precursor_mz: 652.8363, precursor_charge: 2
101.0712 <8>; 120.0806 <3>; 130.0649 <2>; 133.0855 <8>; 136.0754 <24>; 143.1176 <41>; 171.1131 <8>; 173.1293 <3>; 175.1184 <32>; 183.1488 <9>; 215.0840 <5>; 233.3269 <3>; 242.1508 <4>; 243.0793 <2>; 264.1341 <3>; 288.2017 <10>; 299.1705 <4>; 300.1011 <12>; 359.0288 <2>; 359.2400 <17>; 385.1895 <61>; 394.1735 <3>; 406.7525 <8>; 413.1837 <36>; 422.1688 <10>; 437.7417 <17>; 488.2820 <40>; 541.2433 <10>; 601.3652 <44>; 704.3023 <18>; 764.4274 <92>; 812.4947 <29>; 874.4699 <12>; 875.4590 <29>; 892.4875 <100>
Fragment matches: 175.1184 [y1 +R], 288.2017 [y2 +I], 359.2400 [y3 +A], 488.2820 [y4 +E], 601.3652 [y5 +I], 764.4274 [y6 +Y], 892.4875 [y7 +Q], 243.0793 [b2 +C(+39.99)V], 300.1011 [b3 +G], 413.1837 [b4 +I], 541.2433 [b5 +Q], 704.3023 [b6 +Y], 874.4699 [y7-H2O], 875.4590 [y7-NH3], 437.7417 [y7-H2O²⁺], 215.0840 [a2], 385.1895 [a4], 143.1176 [internal GI-CO], 171.1131 [internal GI], 242.1508 [internal IQ], 299.1705 [internal GIQ], 101.0712 [imm Q], 136.0754 [imm Y]
Sequences that fit:
* C(+39.99)VGIQYIEAIR, probability 75%
* other, probability 25%

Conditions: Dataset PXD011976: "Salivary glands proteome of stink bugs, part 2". Sampled organism(s): Nezara viridula. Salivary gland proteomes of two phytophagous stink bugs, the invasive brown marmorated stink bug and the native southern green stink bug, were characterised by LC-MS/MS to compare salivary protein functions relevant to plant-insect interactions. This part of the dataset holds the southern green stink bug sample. Cleavage enzyme: trypsin. Mass spectrometer used: Q Exactive Plus.